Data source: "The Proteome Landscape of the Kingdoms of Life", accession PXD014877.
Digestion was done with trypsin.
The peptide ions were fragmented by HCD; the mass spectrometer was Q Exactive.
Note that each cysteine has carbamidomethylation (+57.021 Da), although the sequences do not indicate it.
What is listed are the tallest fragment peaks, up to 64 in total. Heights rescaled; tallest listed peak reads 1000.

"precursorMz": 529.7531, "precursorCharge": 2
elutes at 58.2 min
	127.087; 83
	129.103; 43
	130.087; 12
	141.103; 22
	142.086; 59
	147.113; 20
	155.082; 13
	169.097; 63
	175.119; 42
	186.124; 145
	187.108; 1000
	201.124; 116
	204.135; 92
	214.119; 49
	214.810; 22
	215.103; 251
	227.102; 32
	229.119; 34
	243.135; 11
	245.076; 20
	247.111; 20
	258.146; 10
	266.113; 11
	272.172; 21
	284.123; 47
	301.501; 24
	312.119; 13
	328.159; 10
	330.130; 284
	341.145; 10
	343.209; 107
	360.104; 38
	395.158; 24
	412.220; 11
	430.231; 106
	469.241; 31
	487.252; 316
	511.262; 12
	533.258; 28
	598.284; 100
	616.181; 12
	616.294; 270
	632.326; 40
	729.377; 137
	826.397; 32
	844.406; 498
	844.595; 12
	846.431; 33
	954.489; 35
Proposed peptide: DVDIEGPEGK 0.99
Modified residues: none
Elemental formula: C44H71N11O19
Monoisotopic mass: 1057.4928 Da
Bond coverage: 7 of 9
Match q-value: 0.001
Observed mass: 1057.492 Da
Residues whose order the peaks leave open: D1-V2, P7-E8
Fragment annotation: GP-CO internal at 127.087; y1-H2O at 129.103; y1-NH3 at 130.087; y1 at 147.113; GP internal at 155.082; y2-H2O at 186.124; a2 at 187.108; DI-CO internal at 201.124; y2 at 204.135; b2 at 215.103; PE internal at 227.102; DI internal at 229.119; IE internal at 243.135; EGP-H2O internal at 266.113; EGP internal at 284.123; b3-H2O at 312.119; b3 at 330.130; GPEG internal at 341.145; y4-H2O at 412.220; y4 at 430.231; y5-H2O at 469.241; y5 at 487.252; y6-H2O at 598.284; y6 at 616.294; y7 at 729.377; y8-H2O at 826.397; y8 at 844.406